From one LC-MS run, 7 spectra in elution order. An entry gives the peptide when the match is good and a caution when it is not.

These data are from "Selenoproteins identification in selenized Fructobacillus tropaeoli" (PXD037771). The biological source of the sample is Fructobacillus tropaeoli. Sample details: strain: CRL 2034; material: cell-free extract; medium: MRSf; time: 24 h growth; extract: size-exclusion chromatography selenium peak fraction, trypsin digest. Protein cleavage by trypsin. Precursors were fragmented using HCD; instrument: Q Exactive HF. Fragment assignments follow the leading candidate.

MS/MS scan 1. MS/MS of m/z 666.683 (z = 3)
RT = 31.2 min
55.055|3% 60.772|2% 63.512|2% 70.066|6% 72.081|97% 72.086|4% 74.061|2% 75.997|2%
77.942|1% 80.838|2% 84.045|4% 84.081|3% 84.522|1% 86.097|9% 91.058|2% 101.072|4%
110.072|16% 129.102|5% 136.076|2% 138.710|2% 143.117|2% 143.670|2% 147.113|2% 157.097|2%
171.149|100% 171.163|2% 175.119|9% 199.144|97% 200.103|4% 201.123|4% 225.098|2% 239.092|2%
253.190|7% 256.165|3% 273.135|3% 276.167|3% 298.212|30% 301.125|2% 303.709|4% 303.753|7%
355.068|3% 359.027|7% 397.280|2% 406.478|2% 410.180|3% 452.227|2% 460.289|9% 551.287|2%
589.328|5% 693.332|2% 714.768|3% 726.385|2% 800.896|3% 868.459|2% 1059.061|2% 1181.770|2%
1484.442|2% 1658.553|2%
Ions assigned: 171.149 (a2) | 199.144 (b2) | 72.081 (Imm-V) | 298.212 (b3) | 110.072 (Imm-H) | 175.119 (y1) | 460.289 (y4) | 86.097 (Imm-L/I) | 589.328 (y5) | 129.102 (int VG-CO) | 84.045 (Imm-E-H2O) | 256.165 (int VVG) | 276.167 (y2) | 800.896 (y16²⁺) | 693.332 (y13²⁺) | 726.385 (y6) | 868.459 (y8) | 397.280 (b4) | 74.061 (Imm-T) | 225.098 (int SH) | 157.097 (int VG)
Best candidate: VVVVGASHGGHEAAHEALTR picked at isotope +1
Estimated confidence: 0.99
Modifications: none
Precursor neutral mass: 1997.027 Da (M+1 peak)
Order not fixed by the main ion series: G5-S7, H8-E12, A17-L18

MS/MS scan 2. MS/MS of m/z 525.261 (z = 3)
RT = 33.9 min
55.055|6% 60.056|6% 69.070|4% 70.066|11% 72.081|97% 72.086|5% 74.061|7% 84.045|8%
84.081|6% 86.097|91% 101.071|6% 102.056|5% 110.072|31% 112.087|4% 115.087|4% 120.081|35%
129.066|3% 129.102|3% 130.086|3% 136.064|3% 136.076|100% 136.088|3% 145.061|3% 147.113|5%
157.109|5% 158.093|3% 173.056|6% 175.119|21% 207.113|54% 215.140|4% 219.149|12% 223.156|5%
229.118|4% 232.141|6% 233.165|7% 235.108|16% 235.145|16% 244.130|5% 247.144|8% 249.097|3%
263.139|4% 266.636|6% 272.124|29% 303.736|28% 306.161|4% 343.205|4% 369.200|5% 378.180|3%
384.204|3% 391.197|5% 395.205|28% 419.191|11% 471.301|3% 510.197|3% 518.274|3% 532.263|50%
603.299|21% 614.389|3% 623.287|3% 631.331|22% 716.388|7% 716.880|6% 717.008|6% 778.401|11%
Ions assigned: 136.076 (Imm-Y) | 86.097 (Imm-L/I) | 207.113 (a2) | 532.263 (y4) | 110.072 (Imm-H) | 175.119 (y1) | 603.299 (y5) | 235.108 (b2) | 84.045 (Imm-E-H2O) | 716.388 (y6) | 101.071 (Imm-Q) | 232.141 (y2) | 266.636 (y4²⁺) | 369.200 (y3) | 102.056 (Imm-E) | 157.109 (y1-H2O) | 229.118 (int LD) | 112.087 (Imm-R-NH3) | 158.093 (y1-NH3) | 510.197 (int DEQH)
Best candidate: AYLDEQHIAYHGR picked at isotope +1
Estimated confidence: 0.90
Modifications: none
Precursor neutral mass: 1572.761 Da (M+1 peak)
Order not fixed by the main ion series: A1-Y2, L3-H7

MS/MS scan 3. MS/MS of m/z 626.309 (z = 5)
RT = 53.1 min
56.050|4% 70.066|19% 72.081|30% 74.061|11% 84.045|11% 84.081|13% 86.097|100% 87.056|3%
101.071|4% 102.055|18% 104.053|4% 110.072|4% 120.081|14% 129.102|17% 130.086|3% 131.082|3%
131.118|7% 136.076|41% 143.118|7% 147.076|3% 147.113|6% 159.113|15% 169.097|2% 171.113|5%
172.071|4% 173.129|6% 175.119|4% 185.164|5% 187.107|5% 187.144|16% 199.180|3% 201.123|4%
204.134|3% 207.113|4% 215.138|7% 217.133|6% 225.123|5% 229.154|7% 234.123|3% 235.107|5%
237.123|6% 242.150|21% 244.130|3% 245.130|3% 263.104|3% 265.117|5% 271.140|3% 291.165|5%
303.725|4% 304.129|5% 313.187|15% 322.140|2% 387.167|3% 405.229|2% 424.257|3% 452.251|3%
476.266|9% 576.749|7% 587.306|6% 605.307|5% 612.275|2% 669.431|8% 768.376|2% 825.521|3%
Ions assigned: 86.097 (Imm-L/I) | 136.076 (Imm-Y) | 72.081 (Imm-V) | 70.066 (Imm-P) | 102.055 (Imm-E) | 129.102 (y1-H2O) | 187.144 (int TI-CO) | 120.081 (Imm-F) | 84.081 (Imm-K-NH3) | 84.045 (Imm-E-H2O) | 74.061 (y1²⁺) | 143.118 (int GL-CO) | 576.749 (y10²⁺) | 215.138 (int TI) | 587.306 (b5) | 173.129 (int TV-CO) | 237.123 (int TY-CO) | 147.113 (y1) | 217.133 (int PF-CO) | 304.129 (int GTY-H2O) | 187.107 (y2-NH3) | 235.107 (int YA) | 171.113 (int GL) | 265.117 (int TY) | 291.165 (y3) | 201.123 (int TV) | 207.113 (int YA-CO) | 110.072 (Imm-H) | 244.130 (b2) | 204.134 (y2) | 130.086 (y1-NH3) | 245.130 (int PF) | 322.140 (int GTY) | 612.275 (y11²⁺) | 169.097 (int AP)
Best candidate: KDETIKPGTLTVGLEGTYAPFSYHDDSGK picked at isotope +1
Estimated confidence: 0.50
Precursor neutral mass: 3126.509 Da (M+1 peak)

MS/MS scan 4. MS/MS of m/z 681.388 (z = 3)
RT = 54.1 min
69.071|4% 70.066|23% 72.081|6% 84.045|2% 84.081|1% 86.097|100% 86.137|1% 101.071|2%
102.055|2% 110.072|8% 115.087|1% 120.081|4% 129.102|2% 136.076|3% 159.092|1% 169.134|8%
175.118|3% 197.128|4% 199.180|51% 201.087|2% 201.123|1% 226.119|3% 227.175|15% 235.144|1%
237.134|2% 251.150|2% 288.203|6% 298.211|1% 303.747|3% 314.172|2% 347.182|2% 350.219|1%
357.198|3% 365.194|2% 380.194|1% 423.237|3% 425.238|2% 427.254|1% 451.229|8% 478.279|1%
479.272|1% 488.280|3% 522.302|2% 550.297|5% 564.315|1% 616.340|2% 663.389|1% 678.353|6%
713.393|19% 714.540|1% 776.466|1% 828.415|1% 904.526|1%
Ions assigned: 86.097 (Imm-L/I) | 199.180 (a2) | 70.066 (Imm-P) | 713.393 (y6) | 227.175 (b2) | 451.229 (int AELH) | 169.134 (int PV-CO) | 110.072 (Imm-H) | 72.081 (Imm-V) | 288.203 (y2) | 197.128 (int PV) | 488.280 (y4) | 175.118 (y1) | 357.198 (y6²⁺) | 226.119 (int QP) | 101.071 (Imm-Q) | 365.194 (int HVQ) | 251.150 (int LH) | 314.172 (int IAE) | 616.340 (y5) | 237.134 (int HV) | 201.087 (int AE) | 425.238 (int PVID) | 84.045 (Imm-E-H2O) | 102.055 (Imm-E) | 298.211 (b3) | 478.279 (int LHVQ) | 380.194 (int ELH) | 350.219 (int LHV) | 904.526 (b8) | 776.466 (b7) | 427.254 (b4) | 828.415 (y7)
Best candidate: IIAELHVQPVIDPQAEIR picked at isotope +1
Estimated confidence: 0.99
Modifications: none
Precursor neutral mass: 2041.142 Da (M+1 peak)
Order not fixed by the main ion series: L5-V7, P9-I11, A15-E16

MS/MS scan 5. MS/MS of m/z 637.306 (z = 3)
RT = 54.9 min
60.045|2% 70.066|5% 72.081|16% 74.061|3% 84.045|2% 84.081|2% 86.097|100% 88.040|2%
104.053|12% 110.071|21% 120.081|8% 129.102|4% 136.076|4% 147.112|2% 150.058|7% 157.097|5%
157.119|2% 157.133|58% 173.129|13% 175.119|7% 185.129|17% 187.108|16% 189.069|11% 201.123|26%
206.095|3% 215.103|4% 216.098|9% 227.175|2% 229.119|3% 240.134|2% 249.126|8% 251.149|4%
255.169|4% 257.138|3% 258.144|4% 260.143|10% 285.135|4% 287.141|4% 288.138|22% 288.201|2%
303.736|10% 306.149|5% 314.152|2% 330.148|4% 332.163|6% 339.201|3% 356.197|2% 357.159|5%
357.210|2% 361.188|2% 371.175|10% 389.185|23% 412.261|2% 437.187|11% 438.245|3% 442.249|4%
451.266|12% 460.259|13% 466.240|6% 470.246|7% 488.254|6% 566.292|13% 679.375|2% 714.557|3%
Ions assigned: 86.097 (Imm-L/I) | 157.133 (a2) | 201.123 (int N(deam)L-CO) | 389.185 (y6-NH3²⁺) | 110.071 (Imm-H) | 185.129 (b2) | 566.292 (y4) | 451.266 (y3) | 120.081 (Imm-F) | 175.119 (y1) | 285.135 (int HF) | 251.149 (int LH) | 136.076 (Imm-Y) | 74.061 (Imm-T) | 229.119 (int N(deam)L) | 257.138 (int HF-CO) | 679.375 (y5) | 88.040 (Imm-D) | 288.201 (y2) | 60.045 (Imm-S)
Best candidate: ALTN(deam)LHFSDDDIDYLR picked at isotope +1
Estimated confidence: 0.40
Precursor neutral mass: 1908.896 Da (M+1 peak)

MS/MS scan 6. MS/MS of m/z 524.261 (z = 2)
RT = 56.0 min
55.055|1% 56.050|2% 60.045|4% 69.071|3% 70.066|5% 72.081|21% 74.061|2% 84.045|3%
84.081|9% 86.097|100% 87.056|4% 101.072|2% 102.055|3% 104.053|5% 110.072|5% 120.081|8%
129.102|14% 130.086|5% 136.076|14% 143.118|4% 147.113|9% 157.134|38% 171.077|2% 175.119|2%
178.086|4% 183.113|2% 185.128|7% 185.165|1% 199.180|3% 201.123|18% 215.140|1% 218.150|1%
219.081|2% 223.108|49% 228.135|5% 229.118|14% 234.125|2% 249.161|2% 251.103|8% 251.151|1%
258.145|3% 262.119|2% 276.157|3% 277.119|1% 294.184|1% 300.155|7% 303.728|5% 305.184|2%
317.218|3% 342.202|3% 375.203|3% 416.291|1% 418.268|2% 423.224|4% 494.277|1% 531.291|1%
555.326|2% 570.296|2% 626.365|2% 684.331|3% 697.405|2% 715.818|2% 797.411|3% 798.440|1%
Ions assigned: 86.097 (Imm-L/I) | 223.108 (a2) | 129.102 (y1-H2O) | 136.076 (Imm-Y) | 147.113 (y1) | 84.081 (Imm-K-NH3) | 120.081 (Imm-F) | 251.103 (b2) | 228.135 (int LN) | 130.086 (y1-NH3) | 423.224 (y3) | 87.056 (Imm-N) | 60.045 (a1) | 258.145 (y2-H2O) | 102.055 (Imm-E) | 276.157 (y2) | 84.045 (Imm-E-H2O) | 797.411 (y6) | 684.331 (y5) | 375.203 (int LNF) | 570.296 (y4) | 262.119 (int NF) | 234.125 (int NF-CO) | 277.119 (int FE)
Best candidate: SYLNFFEK
Estimated confidence: 0.90
Modifications: none
Precursor neutral mass: 1046.507 Da
Peptide ends: one end was not made by the enzyme
Order not fixed by the main ion series: S1-Y2

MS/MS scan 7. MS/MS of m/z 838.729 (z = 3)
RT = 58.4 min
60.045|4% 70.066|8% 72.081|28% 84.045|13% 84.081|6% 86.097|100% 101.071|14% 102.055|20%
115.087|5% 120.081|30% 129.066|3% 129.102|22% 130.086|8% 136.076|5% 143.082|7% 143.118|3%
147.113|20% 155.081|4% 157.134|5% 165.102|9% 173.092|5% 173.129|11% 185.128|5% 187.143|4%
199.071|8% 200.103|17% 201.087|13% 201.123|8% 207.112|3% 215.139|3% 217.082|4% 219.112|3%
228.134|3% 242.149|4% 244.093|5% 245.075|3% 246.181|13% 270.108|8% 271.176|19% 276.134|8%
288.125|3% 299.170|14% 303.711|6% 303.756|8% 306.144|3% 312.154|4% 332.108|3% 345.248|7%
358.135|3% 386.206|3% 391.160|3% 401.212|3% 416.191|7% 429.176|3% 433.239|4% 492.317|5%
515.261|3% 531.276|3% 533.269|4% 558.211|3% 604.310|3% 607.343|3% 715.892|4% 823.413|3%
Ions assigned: 86.097 (Imm-L/I) | 120.081 (Imm-F) | 72.081 (Imm-V) | 129.102 (y1-H2O) | 102.055 (Imm-E) | 147.113 (y1) | 271.176 (a4) | 200.103 (b3) | 101.071 (Imm-Q) | 299.170 (b4) | 84.045 (Imm-E-H2O) | 246.181 (y2) | 201.087 (int AE) | 173.129 (y3²⁺) | 201.123 (int SL) | 130.086 (y1-NH3) | 199.071 (int ES-H2O) | 143.082 (b2) | 345.248 (y3) | 84.081 (Imm-K-NH3) | 115.087 (a2) | 173.092 (int AE-CO) | 244.093 (int EN) | 157.134 (int LA-CO) | 492.317 (y4) | 185.128 (int LA) | 533.269 (b6) | 60.045 (Imm-S) | 217.082 (int ES) | 515.261 (b6-H2O) | 219.112 (int FA) | 607.343 (y5) | 358.135 (int NDQ) | 228.134 (int AGV) | 386.206 (b5) | 332.108 (int DTD) | 429.176 (int NDQA) | 823.413 (y7) | 604.310 (b7) | 129.066 (int AG) | 306.144 (int SFA) | 245.075 (int ED)
Best candidate: AAGVSFAENDQAESLAEDTDFVVK picked at isotope +1
Estimated confidence: 0.98
Modifications: none
Precursor neutral mass: 2513.165 Da (M+1 peak)
Order not fixed by the main ion series: E8-E17, D18-T19